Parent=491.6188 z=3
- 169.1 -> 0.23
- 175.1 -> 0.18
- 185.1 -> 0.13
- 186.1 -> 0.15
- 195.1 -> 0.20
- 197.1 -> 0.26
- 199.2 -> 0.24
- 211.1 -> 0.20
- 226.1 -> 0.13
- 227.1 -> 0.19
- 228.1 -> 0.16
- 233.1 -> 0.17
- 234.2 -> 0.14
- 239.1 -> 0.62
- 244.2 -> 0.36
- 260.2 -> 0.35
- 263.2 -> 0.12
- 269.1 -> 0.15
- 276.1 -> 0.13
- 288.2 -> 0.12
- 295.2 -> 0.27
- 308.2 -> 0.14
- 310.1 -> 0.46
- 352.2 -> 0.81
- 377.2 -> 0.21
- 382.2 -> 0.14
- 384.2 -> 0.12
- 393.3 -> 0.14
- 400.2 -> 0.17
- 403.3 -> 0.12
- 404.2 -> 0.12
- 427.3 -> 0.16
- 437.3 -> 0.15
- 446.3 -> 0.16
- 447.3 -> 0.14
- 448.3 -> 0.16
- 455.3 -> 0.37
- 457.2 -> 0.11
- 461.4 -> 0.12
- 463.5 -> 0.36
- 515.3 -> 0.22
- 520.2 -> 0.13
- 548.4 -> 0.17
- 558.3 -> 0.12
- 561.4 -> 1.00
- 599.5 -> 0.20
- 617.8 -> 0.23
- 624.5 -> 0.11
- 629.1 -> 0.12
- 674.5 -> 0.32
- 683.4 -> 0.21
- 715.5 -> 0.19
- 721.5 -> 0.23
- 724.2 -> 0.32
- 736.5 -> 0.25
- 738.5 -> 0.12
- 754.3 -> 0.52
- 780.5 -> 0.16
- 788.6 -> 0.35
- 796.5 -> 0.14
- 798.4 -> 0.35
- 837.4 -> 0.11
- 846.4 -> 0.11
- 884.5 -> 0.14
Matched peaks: y(1) +R 175.1, y(2) +T 276.1, y(3) +T 377.2, y(5) +AL 561.4, y(6) +L 674.5, y(7) +N 788.6, y(8)^2+ +H 463.5, b(2) +TH 239.1, b(3) +I 352.2, b(5) +PV 548.4, b(11)^2+ 599.5, a(2) 211.1, b(7)^2+ or b(11)^3+ 400.2
Proposed peptide: THIPVHNLALTTR (prob. 99%)
Modified residues: none
Elemental formula: C65H109N21O18
Calculated mass: 1471.8259 Da
Explained intensity: 33%
Bonds covered: 9 of 12
Order taken from the database: T1-H2, P4-V5, A9-L10

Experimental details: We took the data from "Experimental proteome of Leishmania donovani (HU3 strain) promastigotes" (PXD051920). Origin (species): Leishmania donovani. Protease for the digest: trypsin. Data acquired on LTQ Orbitrap Velos. Fragment tolerance: 0.5 m/z.